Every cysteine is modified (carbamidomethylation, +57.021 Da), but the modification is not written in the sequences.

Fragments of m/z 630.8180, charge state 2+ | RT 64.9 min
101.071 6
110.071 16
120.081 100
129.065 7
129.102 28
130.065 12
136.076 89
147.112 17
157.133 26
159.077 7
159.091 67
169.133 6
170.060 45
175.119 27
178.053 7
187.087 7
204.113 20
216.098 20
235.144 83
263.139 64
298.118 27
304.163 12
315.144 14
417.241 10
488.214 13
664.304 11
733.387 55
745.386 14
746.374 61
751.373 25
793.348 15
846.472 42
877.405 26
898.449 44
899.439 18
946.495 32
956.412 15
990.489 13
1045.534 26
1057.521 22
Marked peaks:
175.12,y1
898.45,y8
1045.53,y9
216.10,b2
120.08,Imm-F
Peptide: TNFDN[Ammonia-loss]DIALVR (less likely, 25%)
Measured neutral mass: 1259.621 Da

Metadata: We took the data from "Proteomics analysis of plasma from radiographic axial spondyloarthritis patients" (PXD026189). Species: Homo sapiens. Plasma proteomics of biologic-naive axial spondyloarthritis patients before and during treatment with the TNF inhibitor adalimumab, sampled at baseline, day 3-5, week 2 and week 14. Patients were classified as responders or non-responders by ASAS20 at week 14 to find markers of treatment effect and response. Plasma depleted of six abundant proteins (Hu6 affinity cartridge), short SDS-PAGE migration, single band excised, trypsin digestion, label-free LC-MS/MS on Q Exactive HF. The sample: material: depleted plasma; time: baseline; treatment: none (pre-treatment); clinical group: axial spondyloarthritis, responder. The digest was prepared with trypsin. Recorded on Q Exactive HF.